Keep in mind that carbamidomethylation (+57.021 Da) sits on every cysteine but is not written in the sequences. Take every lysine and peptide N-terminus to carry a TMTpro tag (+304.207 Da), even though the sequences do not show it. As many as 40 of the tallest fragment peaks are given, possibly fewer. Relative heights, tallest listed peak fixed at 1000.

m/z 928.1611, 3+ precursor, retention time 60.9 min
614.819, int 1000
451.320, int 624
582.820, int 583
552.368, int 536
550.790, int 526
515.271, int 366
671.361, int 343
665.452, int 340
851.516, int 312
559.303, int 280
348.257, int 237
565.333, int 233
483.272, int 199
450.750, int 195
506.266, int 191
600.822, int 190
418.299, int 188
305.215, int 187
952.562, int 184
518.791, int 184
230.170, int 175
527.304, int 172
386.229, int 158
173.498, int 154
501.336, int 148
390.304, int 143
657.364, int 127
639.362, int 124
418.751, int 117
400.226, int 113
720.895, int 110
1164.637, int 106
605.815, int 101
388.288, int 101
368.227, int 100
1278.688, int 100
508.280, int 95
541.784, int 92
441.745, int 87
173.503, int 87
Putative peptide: IM[+15.9949]PHTEAQIVNM[+15.9949]ETGELTK
Est. probability: 0.98
Mods: oxidation on M2 and oxidation on M12 | Chemical formula: C107[13C]14H202N26[15N]4O39S2 | Error: +2.8 ppm | Precursor neutral mass: 2781.461 Da
Fragment matches: 451.32 [y1] | 552.37 [y2] | 665.45 [y3] | 851.52 [y5] | 952.56 [y6] | 418.30 [b1] | 565.33 [b2] | 400.23 [b4++] | 450.75 [b5++] | 515.27 [b6++] | 550.79 [b7++] | 614.82 [b8++] | 671.36 [b9++] | 720.90 [b10++] | 1164.64 [y8-CH4SO] | 1278.69 [y9-CH4SO] | 501.34 [b2-CH4SO] | 441.75 [b5-H2O++] | 506.27 [b6-H2O++] | 541.78 [b7-H2O++] | 605.82 [b8-H2O++] | 390.30 [a1] | 305.22 [intact tag]

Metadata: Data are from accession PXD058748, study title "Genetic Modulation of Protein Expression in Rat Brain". Source species: Rattus norvegicus. The peptides come from proteins digested with trypsin. The fragmentation method was HCD, and the measurements were made on Orbitrap Fusion.